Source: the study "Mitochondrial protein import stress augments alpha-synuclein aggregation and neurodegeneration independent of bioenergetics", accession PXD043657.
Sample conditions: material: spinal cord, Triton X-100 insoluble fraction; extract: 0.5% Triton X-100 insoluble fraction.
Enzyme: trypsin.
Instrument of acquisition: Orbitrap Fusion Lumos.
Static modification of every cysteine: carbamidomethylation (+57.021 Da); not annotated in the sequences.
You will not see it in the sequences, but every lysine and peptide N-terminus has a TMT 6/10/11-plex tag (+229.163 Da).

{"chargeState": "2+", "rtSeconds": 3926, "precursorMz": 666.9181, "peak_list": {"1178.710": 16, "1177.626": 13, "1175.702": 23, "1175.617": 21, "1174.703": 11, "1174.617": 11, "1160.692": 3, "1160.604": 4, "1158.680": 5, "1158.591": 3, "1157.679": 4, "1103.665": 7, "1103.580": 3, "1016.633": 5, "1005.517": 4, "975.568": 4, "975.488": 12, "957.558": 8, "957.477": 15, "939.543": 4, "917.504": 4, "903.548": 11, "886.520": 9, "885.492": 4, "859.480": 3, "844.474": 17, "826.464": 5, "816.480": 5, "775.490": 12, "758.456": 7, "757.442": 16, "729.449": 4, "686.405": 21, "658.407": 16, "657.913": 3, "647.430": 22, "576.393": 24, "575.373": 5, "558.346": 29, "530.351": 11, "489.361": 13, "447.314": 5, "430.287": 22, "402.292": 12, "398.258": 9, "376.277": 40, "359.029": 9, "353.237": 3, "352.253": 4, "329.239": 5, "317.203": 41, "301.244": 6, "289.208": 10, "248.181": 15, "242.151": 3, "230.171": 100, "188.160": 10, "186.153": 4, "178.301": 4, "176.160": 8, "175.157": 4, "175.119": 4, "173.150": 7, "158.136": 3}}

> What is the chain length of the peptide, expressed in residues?
The peptide has 8 residues.

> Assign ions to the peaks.
376.277 -> y(1) +K, 489.361 -> y(2) +L, 576.393 -> y(3) +S, 647.430 -> y(4) +A, 775.490 -> y(5) +Q, 903.548 -> y(6) +Q, 1016.633 -> y(7) +L, 317.203 -> b(1) +S, 430.287 -> b(2) +L, 558.346 -> b(3) +Q, 686.405 -> b(4) +Q, 757.442 -> b(5) +A, 844.474 -> b(6) +S, 957.558 -> b(7) +L, 758.456 -> y(5)-NH3, 886.520 -> y(6)-NH3, 826.464 -> b(6)-H2O, 939.543 -> b(7)-H2O, 289.208 -> a(1), 402.292 -> a(2), 530.351 -> a(3), 729.449 -> a(5), 816.480 -> a(6), 657.913 -> precursor-H2O^2, 658.407 -> precursor-NH3^2, 242.151 -> int(LQ), 230.171 -> intact tag

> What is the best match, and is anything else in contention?
SLQQASLK
Reliability: high, 99%